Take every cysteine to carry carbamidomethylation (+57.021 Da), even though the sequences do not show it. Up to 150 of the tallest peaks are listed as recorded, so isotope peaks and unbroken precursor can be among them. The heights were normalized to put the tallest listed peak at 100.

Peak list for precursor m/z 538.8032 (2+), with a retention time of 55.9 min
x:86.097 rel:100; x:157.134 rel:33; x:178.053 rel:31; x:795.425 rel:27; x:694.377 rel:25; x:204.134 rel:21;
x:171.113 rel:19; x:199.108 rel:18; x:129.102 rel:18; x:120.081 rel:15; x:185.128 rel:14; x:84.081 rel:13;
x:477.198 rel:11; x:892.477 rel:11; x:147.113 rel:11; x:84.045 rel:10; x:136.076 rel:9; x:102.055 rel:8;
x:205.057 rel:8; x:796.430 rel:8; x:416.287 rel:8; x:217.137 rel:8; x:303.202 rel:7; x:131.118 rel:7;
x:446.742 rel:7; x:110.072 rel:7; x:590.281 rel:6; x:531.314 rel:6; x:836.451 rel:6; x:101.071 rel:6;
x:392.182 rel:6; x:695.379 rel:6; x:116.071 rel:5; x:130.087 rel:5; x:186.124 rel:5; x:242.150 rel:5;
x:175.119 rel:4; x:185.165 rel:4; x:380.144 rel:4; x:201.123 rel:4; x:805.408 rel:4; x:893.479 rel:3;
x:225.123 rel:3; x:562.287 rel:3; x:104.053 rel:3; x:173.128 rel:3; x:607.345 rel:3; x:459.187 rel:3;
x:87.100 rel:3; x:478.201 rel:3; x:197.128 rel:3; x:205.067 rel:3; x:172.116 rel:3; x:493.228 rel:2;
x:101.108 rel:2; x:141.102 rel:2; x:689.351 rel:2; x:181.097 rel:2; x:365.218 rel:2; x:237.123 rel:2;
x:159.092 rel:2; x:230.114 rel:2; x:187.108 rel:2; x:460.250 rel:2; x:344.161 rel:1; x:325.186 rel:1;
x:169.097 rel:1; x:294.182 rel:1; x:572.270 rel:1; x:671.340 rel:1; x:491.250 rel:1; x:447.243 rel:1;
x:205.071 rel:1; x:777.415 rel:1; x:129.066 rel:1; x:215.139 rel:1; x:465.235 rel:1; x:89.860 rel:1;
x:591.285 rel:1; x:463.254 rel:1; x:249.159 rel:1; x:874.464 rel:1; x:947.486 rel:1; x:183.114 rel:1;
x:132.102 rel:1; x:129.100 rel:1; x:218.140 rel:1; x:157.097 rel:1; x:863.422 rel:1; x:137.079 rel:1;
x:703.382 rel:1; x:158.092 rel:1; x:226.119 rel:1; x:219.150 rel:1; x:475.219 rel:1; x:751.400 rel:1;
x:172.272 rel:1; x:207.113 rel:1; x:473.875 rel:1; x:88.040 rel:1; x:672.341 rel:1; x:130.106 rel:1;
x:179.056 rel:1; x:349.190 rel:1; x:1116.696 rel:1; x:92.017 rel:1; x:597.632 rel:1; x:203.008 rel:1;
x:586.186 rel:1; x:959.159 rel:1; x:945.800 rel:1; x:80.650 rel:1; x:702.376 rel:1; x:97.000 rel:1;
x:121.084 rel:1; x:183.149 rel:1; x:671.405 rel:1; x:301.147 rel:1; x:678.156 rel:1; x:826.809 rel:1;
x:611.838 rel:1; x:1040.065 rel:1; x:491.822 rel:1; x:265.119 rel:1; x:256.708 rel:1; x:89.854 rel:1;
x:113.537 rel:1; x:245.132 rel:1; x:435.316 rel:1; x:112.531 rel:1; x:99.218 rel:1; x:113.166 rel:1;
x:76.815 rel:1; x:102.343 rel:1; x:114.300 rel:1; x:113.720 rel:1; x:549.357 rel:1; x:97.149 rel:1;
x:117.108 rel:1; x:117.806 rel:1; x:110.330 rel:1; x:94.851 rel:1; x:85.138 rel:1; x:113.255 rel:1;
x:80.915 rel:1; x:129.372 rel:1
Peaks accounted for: y1 147.113, y2 204.134, y3 303.202, y4 416.287, y5 531.314, y6 694.377, y7 795.425, y8 892.477, y8^2+ 446.742, b2 185.128, y1-H2O 129.102, y1-NH3 130.087, y2-H2O 186.124, y2-NH3 187.108, y7-H2O 777.415, y8-H2O 874.464, b4-H2O 365.218, a2 157.134, int(AP-CO) 141.102, int(VG) 157.097, int(AP) 169.097, int(PT-CO) 171.113, int(PT-H2O) 181.097, int(PT) 199.108, int(TY-CO) 237.123, int(TY) 265.119, int(TYD) 380.144, int(YDL) 392.182, int(PTYD) 477.198, int(YDLV) 491.250, int(TYDL) 493.228, int(PTYDL) 590.281, int(PTYDLV) 689.351, immonium K-NH3 84.081, immonium L/I 86.097, immonium D 88.040, immonium K 101.108, immonium Y 136.076, immonium L/I iso1 87.100, y1-H2O iso1 130.106, immonium Y iso1 137.079, int(PT-CO) iso1 172.116, y8^2+ iso1 447.243, int(PTYD) iso1 478.201, int(PTYDL) iso1 591.285, y6 iso1 695.379, y7 iso1 796.430, y8 iso1 893.479
Ranking:
1. LAPTYDLVGK (firm)
Elemental formula: C50H81N11O15
Theoretical neutral mass: 1075.5914 Da
Error: +0.5 ppm
Explained intensity: 66%
Cleavages seen: 8 of 9
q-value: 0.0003
Neutral mass: 1075.592 Da

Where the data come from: The proteins had been digested by trypsin. Which instrument? Q Exactive.